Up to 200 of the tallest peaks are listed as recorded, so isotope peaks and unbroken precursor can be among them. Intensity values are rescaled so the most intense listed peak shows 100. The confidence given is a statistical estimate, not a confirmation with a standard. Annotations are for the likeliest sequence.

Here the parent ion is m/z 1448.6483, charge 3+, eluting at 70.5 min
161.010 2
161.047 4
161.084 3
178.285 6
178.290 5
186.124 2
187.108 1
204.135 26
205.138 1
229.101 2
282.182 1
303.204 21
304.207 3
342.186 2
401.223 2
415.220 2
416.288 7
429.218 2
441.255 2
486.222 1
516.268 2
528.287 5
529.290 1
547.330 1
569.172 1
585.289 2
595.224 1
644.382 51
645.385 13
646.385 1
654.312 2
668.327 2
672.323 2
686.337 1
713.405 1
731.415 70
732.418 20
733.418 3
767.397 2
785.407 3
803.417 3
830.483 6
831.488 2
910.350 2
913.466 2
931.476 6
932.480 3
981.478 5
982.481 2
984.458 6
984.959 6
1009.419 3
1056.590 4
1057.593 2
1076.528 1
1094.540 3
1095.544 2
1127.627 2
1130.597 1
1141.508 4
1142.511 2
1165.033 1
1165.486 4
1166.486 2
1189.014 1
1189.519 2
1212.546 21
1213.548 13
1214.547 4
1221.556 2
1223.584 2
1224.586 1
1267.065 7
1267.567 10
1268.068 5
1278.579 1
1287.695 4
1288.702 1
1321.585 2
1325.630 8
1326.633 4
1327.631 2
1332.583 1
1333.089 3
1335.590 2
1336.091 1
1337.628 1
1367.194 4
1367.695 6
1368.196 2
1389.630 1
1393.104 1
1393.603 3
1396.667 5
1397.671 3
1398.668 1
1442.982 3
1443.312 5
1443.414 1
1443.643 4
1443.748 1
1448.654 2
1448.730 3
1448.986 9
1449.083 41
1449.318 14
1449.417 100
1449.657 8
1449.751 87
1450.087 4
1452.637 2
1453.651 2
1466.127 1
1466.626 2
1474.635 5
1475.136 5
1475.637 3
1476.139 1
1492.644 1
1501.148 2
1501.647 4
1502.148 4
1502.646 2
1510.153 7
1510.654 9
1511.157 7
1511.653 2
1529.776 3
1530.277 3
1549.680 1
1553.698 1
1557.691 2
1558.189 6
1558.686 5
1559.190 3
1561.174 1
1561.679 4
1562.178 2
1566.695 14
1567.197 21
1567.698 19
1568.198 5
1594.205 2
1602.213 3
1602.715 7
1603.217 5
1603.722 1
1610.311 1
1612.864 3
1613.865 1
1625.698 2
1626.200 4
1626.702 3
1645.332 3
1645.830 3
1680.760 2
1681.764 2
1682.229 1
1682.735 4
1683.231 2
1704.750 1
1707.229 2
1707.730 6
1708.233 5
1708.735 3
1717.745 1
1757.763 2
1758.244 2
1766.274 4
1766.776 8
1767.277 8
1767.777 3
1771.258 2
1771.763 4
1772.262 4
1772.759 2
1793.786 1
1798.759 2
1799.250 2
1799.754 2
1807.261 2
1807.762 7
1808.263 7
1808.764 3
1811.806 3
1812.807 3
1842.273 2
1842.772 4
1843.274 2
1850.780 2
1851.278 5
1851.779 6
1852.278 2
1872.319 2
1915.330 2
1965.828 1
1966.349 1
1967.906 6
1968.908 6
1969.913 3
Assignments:
y2-H2O 186.12
b2 187.11
y2 204.14
y2 isotope 205.14
internal PM 229.10
b3-H2O 282.18
y3 303.20
y3 isotope 304.21
internal PMI 342.19
internal MIVG 401.22
b4 415.22
y4 416.29
internal SPMI 429.22
internal PMIV 441.26
b5 516.27
y5 547.33
b6-H2O 585.29
y6 644.38
y6 isotope 645.39
y6 2nd isotope 646.39
y12-H2O++ 654.31
b7-H2O 672.32
y7-H2O 713.41
y7 731.42
y7 isotope 732.42
y7 2nd isotope 733.42
b8-H2O 785.41
b8 803.42
y8 830.48
y8 isotope 831.49
b9-H2O 913.47
b9 931.48
b9 isotope 932.48
y9 981.48
y9 isotope 982.48
b17++ 984.46
b17++ isotope 984.96
b10-H2O 1076.53
b10 1094.54
b10 isotope 1095.54
y10 1141.51
y10 isotope 1142.51
y21++ 1189.01
y21++ isotope 1189.52
y11 1212.55
y11 isotope 1213.55
y11 2nd isotope 1214.55
b11 1223.58
b11 isotope 1224.59
y22++ 1267.07
y22++ isotope 1267.57
y22++ 2nd isotope 1268.07
y12 1325.63
y12 isotope 1326.63
y12 2nd isotope 1327.63
y23++ 1332.58
y23++ isotope 1333.09
b23++ 1335.59
b23++ isotope 1336.09
b12 1337.63
b24++ 1393.10
b24++ isotope 1393.60
y13 1396.67
y13 isotope 1397.67
y13 2nd isotope 1398.67
p-NH3+++ 1442.98
p-NH3+++ isotope 1443.31
p-NH3+++ 2nd isotope 1443.64
p+++ 1448.65
p+++ isotope 1448.99
p+++ 2nd isotope 1449.32
p+++ 3rd isotope 1449.66
b25-NH3++ 1466.13
b25-NH3++ isotope 1466.63
b25++ 1474.64
b25++ isotope 1475.14
b25++ 2nd isotope 1475.64
b25++ 3rd isotope 1476.14
b26-H2O++ 1501.15
b26-NH3++ 1501.65
b26-NH3++ isotope 1502.15
b26-NH3++ 2nd isotope 1502.65
b26++ 1510.15
b26++ isotope 1510.65
b26++ 2nd isotope 1511.16
b26++ 3rd isotope 1511.65
b14-H2O 1549.68
b27-H2O++ 1557.69
b27-NH3++ 1558.19
b27-NH3++ isotope 1558.69
b27-NH3++ 2nd isotope 1559.19
y27++ 1561.17
y27++ isotope 1561.68
y27++ 2nd isotope 1562.18
b27++ 1566.70
b27++ isotope 1567.20
b27++ 2nd isotope 1567.70
b27++ 3rd isotope 1568.20
b28++ 1602.21
b28++ isotope 1602.72
b28++ 2nd isotope 1603.22
b28++ 3rd isotope 1603.72
y28++ 1625.70
y28++ isotope 1626.20
y28++ 2nd isotope 1626.70
b15 1680.76
b15 isotope 1681.76
b29++ 1682.23
b29++ isotope 1682.74
b29++ 2nd isotope 1683.23
y29++ 1707.23
y29++ isotope 1707.73
y29++ 2nd isotope 1708.23
y29++ 3rd isotope 1708.74
y30++ 1771.26
y30++ isotope 1771.76
y30++ 2nd isotope 1772.26
y30++ 3rd isotope 1772.76
b16-H2O 1793.79
b31-NH3++ 1798.76
b31-NH3++ isotope 1799.25
b31-NH3++ 2nd isotope 1799.75
b31++ 1807.26
b31++ isotope 1807.76
b31++ 2nd isotope 1808.26
b31++ 3rd isotope 1808.76
b16 1811.81
b16 isotope 1812.81
b32-NH3++ 1842.27
b32-NH3++ isotope 1842.77
b32-NH3++ 2nd isotope 1843.27
b32++ 1850.78
b32++ isotope 1851.28
b32++ 2nd isotope 1851.78
b32++ 3rd isotope 1852.28
b17 1967.91
b17 isotope 1968.91
b17 2nd isotope 1969.91
Suggested sequence: VSIDTSSLQYENDDLMRPDFNNDDYAIAC(cam)C(triox)VSPMIVGK, probability 90%
Molecular formula: C182H283N47O68S4
Mass error: +5.0 ppm
Bond coverage: 25 of 37
Source protein: Formate acetyltransferase 1 (pflB, P09373)
Protein's organism: Escherichia coli
Order not fixed by the main ion series: V1-S2, I3-D4, S6-L8, D13-L15, P18-D23, G37-K38

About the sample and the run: Organism of origin: Escherichia coli. The study examines how the 30S ribosomal subunit is recruited to mRNAs by ribosomal protein bS1 and RNA polymerase, combining cryo-EM, single-molecule fluorescence and whole-cell cross-linking mass spectrometry. These runs are peptide size-exclusion fractions of one cross-linked E. coli sample enriched by RNA polymerase (RpoB) pull-down, each injected once or twice. Sample details: fraction: peptide SEC fraction 5. The protease here was trypsin. The peptide ions were fragmented by HCD; the mass spectrometer was Orbitrap Fusion Lumos.